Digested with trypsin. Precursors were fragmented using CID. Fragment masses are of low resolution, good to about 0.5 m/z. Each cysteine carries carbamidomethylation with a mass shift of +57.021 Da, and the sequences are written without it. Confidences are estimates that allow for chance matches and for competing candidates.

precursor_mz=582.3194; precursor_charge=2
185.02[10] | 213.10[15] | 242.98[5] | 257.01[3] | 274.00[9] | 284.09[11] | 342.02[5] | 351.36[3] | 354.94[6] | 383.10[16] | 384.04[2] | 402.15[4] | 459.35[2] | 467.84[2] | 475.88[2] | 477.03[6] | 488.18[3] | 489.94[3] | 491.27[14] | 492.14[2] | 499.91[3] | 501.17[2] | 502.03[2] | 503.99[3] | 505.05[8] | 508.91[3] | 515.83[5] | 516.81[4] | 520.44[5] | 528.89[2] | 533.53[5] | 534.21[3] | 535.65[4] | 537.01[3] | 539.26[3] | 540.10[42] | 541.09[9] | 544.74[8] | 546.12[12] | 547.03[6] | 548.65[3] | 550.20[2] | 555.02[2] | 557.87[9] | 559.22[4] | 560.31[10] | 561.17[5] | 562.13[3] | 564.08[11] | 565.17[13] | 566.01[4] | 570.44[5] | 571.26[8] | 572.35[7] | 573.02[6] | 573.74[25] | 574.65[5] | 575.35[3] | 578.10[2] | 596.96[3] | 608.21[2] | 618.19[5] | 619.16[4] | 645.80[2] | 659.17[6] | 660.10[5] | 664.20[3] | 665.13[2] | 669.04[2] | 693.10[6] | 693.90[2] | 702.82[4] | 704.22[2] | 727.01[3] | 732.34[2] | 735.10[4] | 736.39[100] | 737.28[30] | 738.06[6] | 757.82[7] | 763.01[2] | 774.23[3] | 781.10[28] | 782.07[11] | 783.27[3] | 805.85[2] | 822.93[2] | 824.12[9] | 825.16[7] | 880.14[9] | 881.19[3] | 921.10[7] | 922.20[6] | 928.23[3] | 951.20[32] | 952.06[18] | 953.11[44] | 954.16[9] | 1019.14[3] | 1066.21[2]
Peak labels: 505.05 (y4), 618.19 (y5 +I), 781.10 (y6 +Y), 880.14 (y7 +V), 951.20 (y8 +A), 213.10 (b2 +VI), 284.09 (b3 +A), 383.10 (b4 +V), 546.12 (b5 +Y), 659.17 (b6 +I), 774.23 (b7 +D), 242.98 (y2-H2O), 185.02 (a2), 384.04 (b4 M+1), 547.03 (b5 M+1), 782.07 (y6 M+1), 881.19 (y7 M+1), 952.06 (y8 M+1)
Best match: VIAVYIDENK, probability 99%
PTMs: none; Elemental formula: C53H86N12O17; Calculated monoisotopic mass: 1162.6234 Da; Backbone bonds with an ion: 6 of 9; Precursor neutral mass: 1162.624 Da